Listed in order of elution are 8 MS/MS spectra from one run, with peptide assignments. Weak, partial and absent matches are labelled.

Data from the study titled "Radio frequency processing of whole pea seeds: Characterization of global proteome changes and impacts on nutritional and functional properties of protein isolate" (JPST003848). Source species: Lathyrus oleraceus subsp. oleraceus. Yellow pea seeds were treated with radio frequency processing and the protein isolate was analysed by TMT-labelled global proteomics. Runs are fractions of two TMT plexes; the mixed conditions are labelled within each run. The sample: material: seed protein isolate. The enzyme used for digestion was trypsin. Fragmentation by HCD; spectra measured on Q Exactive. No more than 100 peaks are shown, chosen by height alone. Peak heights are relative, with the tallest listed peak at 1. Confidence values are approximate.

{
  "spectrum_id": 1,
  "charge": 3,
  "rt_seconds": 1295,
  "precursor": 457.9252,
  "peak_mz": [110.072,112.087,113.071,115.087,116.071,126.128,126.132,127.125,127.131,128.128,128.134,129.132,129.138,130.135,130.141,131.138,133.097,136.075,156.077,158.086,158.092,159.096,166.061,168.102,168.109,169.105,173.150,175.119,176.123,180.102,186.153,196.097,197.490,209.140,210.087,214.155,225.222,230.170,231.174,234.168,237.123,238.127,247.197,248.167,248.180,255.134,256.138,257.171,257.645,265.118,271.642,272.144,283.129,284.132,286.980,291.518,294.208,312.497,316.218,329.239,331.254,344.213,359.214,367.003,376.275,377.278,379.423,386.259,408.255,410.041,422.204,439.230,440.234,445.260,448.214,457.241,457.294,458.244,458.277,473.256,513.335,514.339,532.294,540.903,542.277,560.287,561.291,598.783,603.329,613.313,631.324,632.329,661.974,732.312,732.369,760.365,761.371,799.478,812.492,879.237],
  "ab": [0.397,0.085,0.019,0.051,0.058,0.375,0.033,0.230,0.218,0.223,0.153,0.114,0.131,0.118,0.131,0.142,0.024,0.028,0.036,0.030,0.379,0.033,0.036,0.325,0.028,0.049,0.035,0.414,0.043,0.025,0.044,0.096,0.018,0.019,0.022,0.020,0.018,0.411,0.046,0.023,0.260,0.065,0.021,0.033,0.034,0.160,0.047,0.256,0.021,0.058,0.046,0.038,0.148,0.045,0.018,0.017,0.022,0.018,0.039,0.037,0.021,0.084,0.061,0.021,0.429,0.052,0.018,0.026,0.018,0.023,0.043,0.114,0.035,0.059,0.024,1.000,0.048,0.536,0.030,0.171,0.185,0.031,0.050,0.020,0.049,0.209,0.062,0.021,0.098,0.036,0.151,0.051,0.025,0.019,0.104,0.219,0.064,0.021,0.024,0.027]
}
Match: [TMT6plex]-NESAEVHK[TMT6plex]
How sure: 0.95
Calculated monoisotopic mass: 1370.7560 Da
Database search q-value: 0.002
Protein's organism: Pisum sativum
Stretches of unproven order: none
Labelled peaks: y1 at 376.28; whole tag at 230.17; H immonium at 110.07; reporter at 126.13; y2^2 at 257.17; reporter at 127.13; reporter at 128.13; b5 at 760.37; reporter at 127.13; b3 at 560.29; y2 at 513.34; b2 at 473.26; reporter at 128.13; b4 at 631.32; reporter at 131.14; reporter at 130.14; reporter at 129.14; reporter at 130.14; reporter at 129.13; a5 at 732.37; a4 at 603.33; b1 at 344.21; b5 isotope at 761.37; b3 isotope at 561.29; a2 at 445.26; y1 isotope at 377.28; b4 isotope at 632.33; a3 at 532.29; b3-H2O at 542.28; whole tag isotope at 231.17; a1 at 316.22; b4-H2O at 613.31; reporter at 126.13; y2 isotope at 514.34

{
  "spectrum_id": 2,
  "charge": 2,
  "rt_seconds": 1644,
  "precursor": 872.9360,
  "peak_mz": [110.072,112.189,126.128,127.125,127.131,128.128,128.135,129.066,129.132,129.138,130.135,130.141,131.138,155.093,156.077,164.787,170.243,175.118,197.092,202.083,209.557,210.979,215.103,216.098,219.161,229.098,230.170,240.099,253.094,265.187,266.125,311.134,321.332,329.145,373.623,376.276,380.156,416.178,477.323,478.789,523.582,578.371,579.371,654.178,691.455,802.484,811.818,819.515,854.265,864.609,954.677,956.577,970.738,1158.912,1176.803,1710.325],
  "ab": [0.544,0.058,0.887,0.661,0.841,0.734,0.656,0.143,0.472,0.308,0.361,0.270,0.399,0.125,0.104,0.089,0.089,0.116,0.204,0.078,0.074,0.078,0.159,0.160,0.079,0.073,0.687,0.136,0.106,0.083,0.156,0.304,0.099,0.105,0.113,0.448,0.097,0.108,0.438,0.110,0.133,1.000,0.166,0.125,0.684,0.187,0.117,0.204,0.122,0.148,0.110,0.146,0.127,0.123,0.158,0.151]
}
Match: [Acetyl]-ATNSSNGDHQLTTK[TMT6plex]
How sure: 0.99
Calculated monoisotopic mass: 1743.8590 Da
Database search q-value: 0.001
Protein's organism: Pisum sativum
Stretches of unproven order: A1-T2, S5-D8
Labelled peaks: y3 at 578.37; reporter at 126.13; reporter at 127.13; reporter at 128.13; whole tag at 230.17; y4 at 691.46; reporter at 127.13; reporter at 128.14; H immonium at 110.07; reporter at 129.13; y1 at 376.28; y2 at 477.32; reporter at 131.14; reporter at 130.14; reporter at 129.14; b3-H2O at 311.13; reporter at 130.14; y5 at 819.52; b2-H2O at 197.09; y5-NH3 at 802.48; y3 isotope at 579.37; int TN at 216.10; b2 at 215.10; int HQ at 266.13; y6 at 956.58; b4 at 416.18; int DH at 253.09; b3 at 329.15; int NS at 202.08

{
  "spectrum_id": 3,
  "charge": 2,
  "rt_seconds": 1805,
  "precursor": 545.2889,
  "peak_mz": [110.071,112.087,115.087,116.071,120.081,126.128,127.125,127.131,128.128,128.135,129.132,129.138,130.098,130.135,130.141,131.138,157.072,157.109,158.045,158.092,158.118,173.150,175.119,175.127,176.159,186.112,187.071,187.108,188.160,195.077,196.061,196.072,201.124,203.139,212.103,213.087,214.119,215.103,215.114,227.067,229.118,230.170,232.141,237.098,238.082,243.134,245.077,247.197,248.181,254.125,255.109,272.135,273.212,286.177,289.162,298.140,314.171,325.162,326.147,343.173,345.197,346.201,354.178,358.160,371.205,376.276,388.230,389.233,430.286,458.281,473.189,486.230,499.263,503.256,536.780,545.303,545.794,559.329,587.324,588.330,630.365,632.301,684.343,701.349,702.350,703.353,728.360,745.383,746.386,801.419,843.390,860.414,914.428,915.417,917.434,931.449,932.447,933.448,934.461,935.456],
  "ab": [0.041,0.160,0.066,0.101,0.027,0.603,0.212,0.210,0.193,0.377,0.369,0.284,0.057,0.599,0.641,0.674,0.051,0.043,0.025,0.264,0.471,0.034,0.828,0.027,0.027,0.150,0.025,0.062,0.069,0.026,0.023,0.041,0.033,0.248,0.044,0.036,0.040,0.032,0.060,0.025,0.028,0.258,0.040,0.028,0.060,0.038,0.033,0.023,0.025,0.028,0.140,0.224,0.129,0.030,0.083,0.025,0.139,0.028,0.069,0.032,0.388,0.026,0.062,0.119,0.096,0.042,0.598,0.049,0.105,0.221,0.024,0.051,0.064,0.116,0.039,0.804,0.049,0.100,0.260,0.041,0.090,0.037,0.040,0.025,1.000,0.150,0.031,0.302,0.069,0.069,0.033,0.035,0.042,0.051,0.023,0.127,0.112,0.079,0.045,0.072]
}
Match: [TMT6plex]-DLEDVNR
How sure: 0.95
Calculated monoisotopic mass: 1088.5665 Da
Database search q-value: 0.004
Protein's organism: Pisum sativum
Stretches of unproven order: none
Labelled peaks: b4 at 702.35; y1 at 175.12; reporter at 131.14; reporter at 130.14; reporter at 126.13; reporter at 130.14; y3 at 388.23; b1 at 345.20; reporter at 128.14; reporter at 129.13; y6 at 745.38; reporter at 129.14; y1-NH3 at 158.09; b3 at 587.32; whole tag at 230.17; y2-NH3 at 272.14; b2 at 458.28; reporter at 127.13; reporter at 127.13; reporter at 128.13; R-NH3 immonium at 112.09; b4 isotope at 703.35; int LED at 358.16; y4 at 503.26; a2 at 430.29; a3 at 559.33; y3-NH3 at 371.21; y2 at 289.16; y6 isotope at 746.39; b5 at 801.42; int DV-CO at 187.11; y4-NH3 at 486.23; y3 isotope at 389.23; y1-H2O at 157.11; b3 isotope at 588.33; b4-H2O at 684.34; int VN at 214.12; p-NH3^2 at 536.78; int LE at 243.13; y5 at 632.30; int ED at 245.08; int DV at 215.10; y6-NH3 at 728.36; b1 isotope at 346.20; int ED-H2O at 227.07

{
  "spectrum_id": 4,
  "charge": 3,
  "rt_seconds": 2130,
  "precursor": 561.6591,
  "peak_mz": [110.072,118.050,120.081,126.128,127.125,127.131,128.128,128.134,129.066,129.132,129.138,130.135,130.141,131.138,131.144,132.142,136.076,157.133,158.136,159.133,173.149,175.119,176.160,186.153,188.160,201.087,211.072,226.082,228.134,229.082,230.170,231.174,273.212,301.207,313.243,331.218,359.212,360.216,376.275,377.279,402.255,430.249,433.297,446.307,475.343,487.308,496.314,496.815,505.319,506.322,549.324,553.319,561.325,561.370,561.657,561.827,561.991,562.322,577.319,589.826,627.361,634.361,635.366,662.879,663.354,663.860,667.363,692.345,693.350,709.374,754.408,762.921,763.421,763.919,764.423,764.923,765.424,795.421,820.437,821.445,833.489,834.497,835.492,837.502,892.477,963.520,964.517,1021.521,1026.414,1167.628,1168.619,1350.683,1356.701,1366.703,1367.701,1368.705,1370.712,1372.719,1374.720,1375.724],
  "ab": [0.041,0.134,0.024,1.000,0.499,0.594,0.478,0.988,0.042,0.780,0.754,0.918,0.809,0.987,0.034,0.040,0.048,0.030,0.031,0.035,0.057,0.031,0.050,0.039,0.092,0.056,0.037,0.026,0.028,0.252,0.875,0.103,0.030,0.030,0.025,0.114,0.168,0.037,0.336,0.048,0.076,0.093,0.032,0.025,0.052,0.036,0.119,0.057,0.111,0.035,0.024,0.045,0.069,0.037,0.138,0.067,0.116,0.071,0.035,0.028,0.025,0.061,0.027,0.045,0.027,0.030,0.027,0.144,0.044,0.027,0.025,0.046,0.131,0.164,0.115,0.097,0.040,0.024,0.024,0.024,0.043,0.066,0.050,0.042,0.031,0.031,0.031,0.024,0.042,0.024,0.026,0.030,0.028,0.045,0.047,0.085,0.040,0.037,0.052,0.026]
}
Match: [TMT6plex]-EAFDK[TMT6plex]EEK[TMT6plex]
How sure: 0.95
Calculated monoisotopic mass: 1681.9495 Da
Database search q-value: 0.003
Protein's organism: Pisum sativum
Stretches of unproven order: none
Labelled peaks: reporter at 126.13; reporter at 128.13; reporter at 131.14; reporter at 130.14; whole tag at 230.17; reporter at 130.14; reporter at 129.13; reporter at 129.14; reporter at 127.13; reporter at 127.13; reporter at 128.13; y1 at 376.28; b1 at 359.21; b4 at 692.35; p^3 at 561.66; y4^2 at 496.31; p^3 isotope at 561.99; a1 at 331.22; y2 at 505.32; whole tag isotope at 231.17; b2 at 430.25; a2 at 402.26; p^3 2nd isotope at 562.32; y3 at 634.36; y4^2 isotope at 496.82; y1 isotope at 377.28; y7^2 at 662.88; b4 isotope at 693.35; reporter isotope at 132.14; b1 isotope at 360.22; y2-H2O at 487.31; b3 at 577.32; y2 isotope at 506.32; reporter at 131.14; b6^2 at 589.83; y3 isotope at 635.37; y6^2 at 627.36; F immonium at 120.08; a3 at 549.32

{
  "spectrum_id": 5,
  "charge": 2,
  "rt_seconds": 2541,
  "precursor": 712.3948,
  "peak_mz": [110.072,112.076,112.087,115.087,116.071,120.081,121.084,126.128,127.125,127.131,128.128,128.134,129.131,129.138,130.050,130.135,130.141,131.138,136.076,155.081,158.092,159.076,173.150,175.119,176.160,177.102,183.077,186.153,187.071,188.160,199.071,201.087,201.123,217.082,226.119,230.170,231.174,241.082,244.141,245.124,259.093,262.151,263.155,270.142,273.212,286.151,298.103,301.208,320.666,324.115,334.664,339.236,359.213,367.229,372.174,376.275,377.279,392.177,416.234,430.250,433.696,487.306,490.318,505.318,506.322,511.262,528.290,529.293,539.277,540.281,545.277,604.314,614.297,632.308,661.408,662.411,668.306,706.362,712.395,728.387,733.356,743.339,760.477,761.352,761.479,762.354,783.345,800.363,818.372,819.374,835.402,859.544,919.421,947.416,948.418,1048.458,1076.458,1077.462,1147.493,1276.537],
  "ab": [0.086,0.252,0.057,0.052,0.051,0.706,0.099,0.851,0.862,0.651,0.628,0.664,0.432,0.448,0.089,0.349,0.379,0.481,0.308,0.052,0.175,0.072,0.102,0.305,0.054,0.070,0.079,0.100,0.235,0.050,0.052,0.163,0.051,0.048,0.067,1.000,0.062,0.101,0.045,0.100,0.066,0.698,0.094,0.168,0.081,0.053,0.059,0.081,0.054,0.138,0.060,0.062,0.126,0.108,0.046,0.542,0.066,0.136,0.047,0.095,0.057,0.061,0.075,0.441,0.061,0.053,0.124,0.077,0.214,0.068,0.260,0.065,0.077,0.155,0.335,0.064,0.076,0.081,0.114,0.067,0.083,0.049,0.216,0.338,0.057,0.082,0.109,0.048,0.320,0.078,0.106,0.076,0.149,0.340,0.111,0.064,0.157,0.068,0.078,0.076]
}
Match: [TMT6plex]-AEFEEVNK[TMT6plex]
How sure: 0.85
Calculated monoisotopic mass: 1422.7760 Da
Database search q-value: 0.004
Stretches of unproven order: F3-E4
Labelled peaks: whole tag at 230.17; reporter at 127.13; reporter at 126.13; F immonium at 120.08; reporter at 128.13; reporter at 127.13; reporter at 128.13; y1 at 376.28; reporter at 131.14; reporter at 129.14; reporter at 129.13; reporter at 130.14; reporter at 130.14; p^2 at 712.40; b5 at 835.40; F immonium isotope at 121.08; b2 at 430.25; b4 at 706.36; b1 at 301.21; a1 at 273.21; y2 at 490.32; y1 isotope at 377.28; whole tag isotope at 231.17

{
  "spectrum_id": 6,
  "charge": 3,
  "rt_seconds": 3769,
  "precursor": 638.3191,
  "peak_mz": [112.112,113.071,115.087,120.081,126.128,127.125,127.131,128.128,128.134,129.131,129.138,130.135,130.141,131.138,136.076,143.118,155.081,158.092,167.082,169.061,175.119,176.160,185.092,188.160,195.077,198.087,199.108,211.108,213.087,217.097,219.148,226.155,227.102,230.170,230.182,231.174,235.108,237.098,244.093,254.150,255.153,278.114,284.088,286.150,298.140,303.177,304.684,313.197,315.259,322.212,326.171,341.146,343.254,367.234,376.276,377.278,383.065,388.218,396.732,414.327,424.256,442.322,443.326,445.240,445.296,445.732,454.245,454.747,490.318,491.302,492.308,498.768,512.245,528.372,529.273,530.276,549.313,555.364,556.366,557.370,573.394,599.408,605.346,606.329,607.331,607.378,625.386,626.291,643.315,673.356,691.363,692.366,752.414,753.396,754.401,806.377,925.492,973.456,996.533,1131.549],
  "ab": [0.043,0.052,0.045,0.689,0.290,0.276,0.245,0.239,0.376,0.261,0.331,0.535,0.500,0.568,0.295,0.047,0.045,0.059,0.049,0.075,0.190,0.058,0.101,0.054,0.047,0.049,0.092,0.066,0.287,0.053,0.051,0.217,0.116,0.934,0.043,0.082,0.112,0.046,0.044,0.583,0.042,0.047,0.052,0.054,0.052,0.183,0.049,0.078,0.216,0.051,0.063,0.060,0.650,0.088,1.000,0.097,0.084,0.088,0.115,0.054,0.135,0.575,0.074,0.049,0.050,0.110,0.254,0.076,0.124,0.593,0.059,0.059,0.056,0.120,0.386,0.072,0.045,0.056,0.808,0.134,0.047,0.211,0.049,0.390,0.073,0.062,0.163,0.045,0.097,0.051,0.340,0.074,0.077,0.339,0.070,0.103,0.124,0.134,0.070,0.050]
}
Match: unknown

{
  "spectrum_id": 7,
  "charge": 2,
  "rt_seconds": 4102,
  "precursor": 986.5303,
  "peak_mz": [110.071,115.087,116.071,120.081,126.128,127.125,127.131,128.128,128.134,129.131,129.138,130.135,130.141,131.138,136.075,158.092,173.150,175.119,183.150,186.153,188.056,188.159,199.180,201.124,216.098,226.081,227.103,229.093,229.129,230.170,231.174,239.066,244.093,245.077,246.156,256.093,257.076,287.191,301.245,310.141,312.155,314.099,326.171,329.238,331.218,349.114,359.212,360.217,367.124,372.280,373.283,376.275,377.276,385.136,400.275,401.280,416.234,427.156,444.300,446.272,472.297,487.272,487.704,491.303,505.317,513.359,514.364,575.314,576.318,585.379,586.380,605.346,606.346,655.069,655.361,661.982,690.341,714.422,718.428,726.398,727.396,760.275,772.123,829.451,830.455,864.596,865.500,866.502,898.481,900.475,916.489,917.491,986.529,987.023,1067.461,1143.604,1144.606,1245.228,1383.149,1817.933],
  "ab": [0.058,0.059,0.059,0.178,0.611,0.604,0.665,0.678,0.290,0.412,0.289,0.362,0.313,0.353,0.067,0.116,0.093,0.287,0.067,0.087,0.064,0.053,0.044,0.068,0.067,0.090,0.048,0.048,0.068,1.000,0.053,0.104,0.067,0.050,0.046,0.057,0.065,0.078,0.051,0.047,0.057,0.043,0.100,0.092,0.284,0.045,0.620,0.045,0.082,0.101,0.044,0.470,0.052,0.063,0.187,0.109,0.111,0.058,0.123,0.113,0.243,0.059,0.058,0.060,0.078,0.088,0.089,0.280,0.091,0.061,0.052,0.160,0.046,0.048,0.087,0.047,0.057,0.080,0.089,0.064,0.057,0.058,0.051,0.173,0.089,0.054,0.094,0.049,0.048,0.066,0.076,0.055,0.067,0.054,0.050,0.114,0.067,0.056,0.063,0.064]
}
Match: [TMT6plex]-EILEDSVGPLDESLAR
How sure: 0.99
Calculated monoisotopic mass: 1971.0363 Da
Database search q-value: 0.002
Protein's organism: Pisum sativum
Stretches of unproven order: V7-G8, P9-L10, S13-L14
Labelled peaks: whole tag at 230.17; reporter at 128.13; reporter at 127.13; b1 at 359.21; reporter at 126.13; reporter at 127.13; reporter at 129.13; reporter at 130.14; reporter at 131.14; reporter at 130.14; reporter at 128.13; reporter at 129.14; y1 at 175.12; a1 at 331.22; y5 at 575.31; b2 at 472.30; b5 at 829.45; a2 at 444.30; y1-NH3 at 158.09; y11 at 1143.60; y4 at 446.27; int PLD at 326.17; y5 isotope at 576.32; b5 isotope at 830.46; b4 at 714.42; b6 at 916.49; y2-NH3 at 229.13; y11 isotope at 1144.61; p^2 at 986.53; y8 at 900.48; b3 at 585.38; y6 at 690.34; b6 isotope at 917.49; p^2 isotope at 987.02; whole tag isotope at 231.17; y2 at 246.16; b1 isotope at 360.22

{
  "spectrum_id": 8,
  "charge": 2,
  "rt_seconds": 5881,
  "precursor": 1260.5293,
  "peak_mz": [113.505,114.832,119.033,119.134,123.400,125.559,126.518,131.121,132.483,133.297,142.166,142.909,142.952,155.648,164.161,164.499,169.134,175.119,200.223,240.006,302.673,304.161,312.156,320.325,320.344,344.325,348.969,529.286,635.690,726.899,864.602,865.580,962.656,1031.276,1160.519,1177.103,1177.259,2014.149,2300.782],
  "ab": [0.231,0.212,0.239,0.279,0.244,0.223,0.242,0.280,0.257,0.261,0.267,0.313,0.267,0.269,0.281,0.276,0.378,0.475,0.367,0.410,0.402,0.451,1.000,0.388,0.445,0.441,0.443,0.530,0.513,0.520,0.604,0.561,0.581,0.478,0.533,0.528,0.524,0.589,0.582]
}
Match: no reliable match